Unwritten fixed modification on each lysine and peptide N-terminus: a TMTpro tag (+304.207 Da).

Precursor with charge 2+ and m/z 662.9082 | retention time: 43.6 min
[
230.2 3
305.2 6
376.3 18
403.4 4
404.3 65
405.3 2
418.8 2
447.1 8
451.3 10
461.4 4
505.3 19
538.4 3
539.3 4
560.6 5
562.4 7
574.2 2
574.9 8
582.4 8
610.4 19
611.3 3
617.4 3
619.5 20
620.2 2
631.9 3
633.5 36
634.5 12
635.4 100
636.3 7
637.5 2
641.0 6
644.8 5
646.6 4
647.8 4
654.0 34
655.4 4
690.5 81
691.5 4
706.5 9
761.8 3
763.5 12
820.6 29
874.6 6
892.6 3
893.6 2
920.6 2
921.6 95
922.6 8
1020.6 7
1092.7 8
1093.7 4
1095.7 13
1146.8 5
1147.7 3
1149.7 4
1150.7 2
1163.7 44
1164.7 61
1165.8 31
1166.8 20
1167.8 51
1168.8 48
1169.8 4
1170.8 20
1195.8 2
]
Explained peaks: y1 at 451.3; y2 at 538.4; y3 at 635.4; y4 at 706.5; y5 at 763.5; y6 at 820.6; y7 at 921.6; y7²⁺ at 461.4; b1 at 404.3; b2 at 505.3; b3 at 562.4; b4 at 619.5; b5 at 690.5; b7 at 874.6; y3-H2O at 617.4; a1 at 376.3; p-H2O²⁺ at 654.0; b1 13C at 405.3; y3 13C at 636.3; b5 13C at 691.5; y7 13C at 922.6
Possible sequences:
- VTGGAPSK, probability 0.99
Calculated mass: 1323.8007 Da | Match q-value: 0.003 | Source protein: Large ribosomal subunit protein uL29 (RpL35-RA, C6SV02) | Species: Drosophila melanogaster

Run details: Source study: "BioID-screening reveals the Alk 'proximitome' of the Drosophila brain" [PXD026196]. Organism of origin: Drosophila melanogaster. Sample conditions: material: larval brain; extract: streptavidin pull-down of biotinylated proteins. Proteins were subjected to digestion with trypsin. The measurements used Orbitrap Fusion Lumos as the mass spectrometer and CID for fragmentation. MS2 resolution: low (0.5 m/z tolerance).